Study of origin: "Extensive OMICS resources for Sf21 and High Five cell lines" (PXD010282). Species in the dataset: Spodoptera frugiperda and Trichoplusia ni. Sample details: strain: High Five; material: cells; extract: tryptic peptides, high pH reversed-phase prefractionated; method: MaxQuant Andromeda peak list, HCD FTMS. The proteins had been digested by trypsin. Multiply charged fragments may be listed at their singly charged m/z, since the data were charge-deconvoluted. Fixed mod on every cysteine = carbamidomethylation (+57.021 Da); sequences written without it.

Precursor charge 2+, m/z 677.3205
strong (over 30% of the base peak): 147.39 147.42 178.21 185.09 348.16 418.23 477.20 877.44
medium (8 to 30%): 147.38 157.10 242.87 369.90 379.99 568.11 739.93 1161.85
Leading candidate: AFEEMATALQDK
Posterior probability: 60%
Neutral mass: 1352.626 Da
Matched peaks:
348.16	b(3)
477.20	b(4)
877.44	y(8)